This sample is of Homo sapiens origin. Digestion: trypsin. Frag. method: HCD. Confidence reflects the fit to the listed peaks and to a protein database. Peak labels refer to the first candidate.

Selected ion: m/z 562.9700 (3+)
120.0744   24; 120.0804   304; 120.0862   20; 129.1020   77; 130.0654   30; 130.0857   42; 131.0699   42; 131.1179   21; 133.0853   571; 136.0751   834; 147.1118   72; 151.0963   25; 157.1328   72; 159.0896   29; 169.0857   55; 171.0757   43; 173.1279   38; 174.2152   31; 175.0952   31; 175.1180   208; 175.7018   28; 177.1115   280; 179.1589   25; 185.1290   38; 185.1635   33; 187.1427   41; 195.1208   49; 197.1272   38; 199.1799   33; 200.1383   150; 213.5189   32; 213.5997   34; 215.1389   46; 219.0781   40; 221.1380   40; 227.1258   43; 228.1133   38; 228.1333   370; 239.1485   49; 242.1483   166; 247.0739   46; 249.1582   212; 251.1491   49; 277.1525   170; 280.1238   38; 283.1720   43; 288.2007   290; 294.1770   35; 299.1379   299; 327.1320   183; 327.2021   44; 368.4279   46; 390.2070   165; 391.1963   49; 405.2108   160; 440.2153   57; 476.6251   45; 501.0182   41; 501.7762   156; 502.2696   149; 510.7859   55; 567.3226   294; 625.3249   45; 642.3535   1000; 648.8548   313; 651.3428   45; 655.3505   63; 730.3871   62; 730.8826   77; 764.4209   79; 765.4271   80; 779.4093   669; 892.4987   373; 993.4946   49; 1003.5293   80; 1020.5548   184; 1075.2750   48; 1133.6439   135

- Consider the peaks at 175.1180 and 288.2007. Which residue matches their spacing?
  It works out to 113.0827, which fits leucine or isoleucine (L/I) (residue mass 113.0841).

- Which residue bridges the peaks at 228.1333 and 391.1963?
  The distance between the peaks is 163.0630, which fits the residue mass of tyrosine (Y), 163.0633.

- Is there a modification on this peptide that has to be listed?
  Yes. Modification entry: carbamylation on the N-terminus.

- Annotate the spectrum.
  - 175.1180: y(1) +R
- 288.2007: y(2) +L
- 642.3535: y(5) +PQE
- 779.4093: y(6) +H
- 390.2070: y(6)++
- 892.4987: y(7) +I
- 1020.5548: y(8) +Q
- 510.7859: y(8)++
- 1133.6439: y(9) +L
- 567.3226: y(9)++
- 648.8548: y(10)++ +Y
- 730.3871: y(11)++ +Y
- 228.1333: b(2) +[+43.0058]-AL
- 391.1963: b(3) +Y
- 625.3249: y(5)-NH3
- 1003.5293: y(8)-NH3
- 501.7762: y(8)-H2O++
- 502.2696: y(8)-NH3++
- 200.1383: a(2)
- 242.1483: internal LQ
- 249.1582: internal LY-CO
- 251.1491: internal IH
- 277.1525: internal LY
- 299.1379: internal YY-CO
- 327.1320: internal YY
- 405.2108: internal YLQ
- 440.2153: internal LYY
- 136.0751: imm. Y
- 730.8826: y(11)++ isotope

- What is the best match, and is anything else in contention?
  - [+43.0058]-ALYYLQIHPQELR - 99%

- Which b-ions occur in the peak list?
  b2 and b3.